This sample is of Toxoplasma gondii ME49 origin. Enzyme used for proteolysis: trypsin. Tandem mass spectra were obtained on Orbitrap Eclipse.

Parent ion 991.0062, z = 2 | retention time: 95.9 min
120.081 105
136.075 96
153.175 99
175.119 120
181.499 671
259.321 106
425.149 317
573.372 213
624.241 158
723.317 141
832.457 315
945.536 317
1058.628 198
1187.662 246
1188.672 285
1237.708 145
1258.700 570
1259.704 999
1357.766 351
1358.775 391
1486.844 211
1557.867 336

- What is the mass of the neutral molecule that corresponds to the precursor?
  From (m/z − 1.00728) × 2 we get 1979.998 Da.

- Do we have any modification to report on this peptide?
  Yes: oxidation on M3.

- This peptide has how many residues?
  Number of residues: 18.

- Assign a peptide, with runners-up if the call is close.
  NYM[+15.9949]AQVAEILSGDSVVLR [confident]

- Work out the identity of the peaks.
  136.075 = imm(Y); 175.119 = y1; 425.149 = b3; 573.372 = y5; 624.241 = b5; 723.317 = b6; 832.457 = y8; 945.536 = y9; 1058.628 = y10; 1187.662 = y11; 1188.672 = y11 isotope; 1258.700 = y12; 1357.766 = y13; 1358.775 = y13 isotope

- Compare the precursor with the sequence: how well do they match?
  Calculated m/z 991.0066 implies an error of -0.4 ppm.

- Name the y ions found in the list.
  y1, y5, y8, y9, y10, y11, y12 and y13.